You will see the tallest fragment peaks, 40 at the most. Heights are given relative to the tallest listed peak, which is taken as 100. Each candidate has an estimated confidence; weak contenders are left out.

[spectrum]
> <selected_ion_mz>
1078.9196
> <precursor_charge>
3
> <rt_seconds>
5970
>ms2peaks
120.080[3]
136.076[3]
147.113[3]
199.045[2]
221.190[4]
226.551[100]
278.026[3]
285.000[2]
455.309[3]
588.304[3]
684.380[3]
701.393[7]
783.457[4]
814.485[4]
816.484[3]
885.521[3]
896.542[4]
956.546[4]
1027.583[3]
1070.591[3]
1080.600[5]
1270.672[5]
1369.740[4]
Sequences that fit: {"VAGLITEVLPAQTIVDNMVNEAAAIIQGNAAK": 0.90}
Modifications: none | Formula: C141H240N38O46S | Explained intensity: 27% | Bonds covered: 12 of 31 | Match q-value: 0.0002 | Protein match: Uncharacterized protein (FOMPIDRAFT_1047406, S8EDH0) | Observed mass: 3233.737 Da
Matched peaks: 701.393 [y7]; 1270.672 [y13]; 783.457 [b8]; 814.485 [y8]; 1369.740 [y14]; 896.542 [b9]; 956.546 [y10]; 885.521 [y9]; 588.304 [y6]; 684.380 [b7]; 1027.583 [y11]; 147.113 [y1]

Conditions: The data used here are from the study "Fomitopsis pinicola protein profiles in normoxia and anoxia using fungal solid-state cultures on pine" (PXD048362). Source organism: Fomitopsis pinicola. Peptides were generated by digestion with trypsin. Acquisition was done on Orbitrap Exploris 480.